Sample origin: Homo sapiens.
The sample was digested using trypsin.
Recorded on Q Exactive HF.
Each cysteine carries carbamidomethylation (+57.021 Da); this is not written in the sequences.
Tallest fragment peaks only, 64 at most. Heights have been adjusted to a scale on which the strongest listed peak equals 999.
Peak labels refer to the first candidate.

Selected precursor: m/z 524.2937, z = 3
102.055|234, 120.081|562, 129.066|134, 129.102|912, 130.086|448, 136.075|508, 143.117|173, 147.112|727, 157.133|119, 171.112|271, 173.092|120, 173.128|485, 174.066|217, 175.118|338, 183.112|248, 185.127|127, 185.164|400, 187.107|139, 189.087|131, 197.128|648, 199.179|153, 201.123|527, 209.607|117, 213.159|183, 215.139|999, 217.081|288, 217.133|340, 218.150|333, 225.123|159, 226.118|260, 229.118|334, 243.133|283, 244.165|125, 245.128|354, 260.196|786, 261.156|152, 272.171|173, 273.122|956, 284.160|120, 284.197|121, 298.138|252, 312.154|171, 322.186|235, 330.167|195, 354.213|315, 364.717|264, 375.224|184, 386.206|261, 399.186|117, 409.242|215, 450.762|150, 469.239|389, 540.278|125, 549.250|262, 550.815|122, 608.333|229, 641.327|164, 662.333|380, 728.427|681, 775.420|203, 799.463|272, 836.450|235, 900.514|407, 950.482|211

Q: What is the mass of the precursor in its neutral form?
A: By the relation M = (m/z − 1.00728) × 3, M is 1569.859 Da.

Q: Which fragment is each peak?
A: y1 +K (147.112), y2 +L (260.196), y3 +N(deam) (375.224), y6 +PQK (728.427), y6^2 (364.717), y7 +A (799.463), y8 +T (900.514), y8^2 (450.762), y10^2 +TV (550.815), y11^2 +D (608.333), b2 +EL (243.133), y1-H2O (129.102), y1-NH3 (130.086), b2-H2O (225.123), a1 (102.055), a2 (215.139), int(LDT-H2O) (312.154), int(LDT) (330.167), int(PQK) (354.213), int(PQKN(deam)) (469.239)

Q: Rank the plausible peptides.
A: ELLDTVTAPQKN(deam)LK, 95%

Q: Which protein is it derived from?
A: Pigment epithelium-derived factor (SERPINF1, P36955), residues 124 to 137.

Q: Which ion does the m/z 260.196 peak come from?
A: The signal at m/z 260.196 corresponds to y2, namely the last 2 residues (LK), charge 1+.

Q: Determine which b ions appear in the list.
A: b2.

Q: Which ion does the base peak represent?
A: Identity of m/z 215.139: a2 - the first 2 residues (EL), charge 1+, minus CO.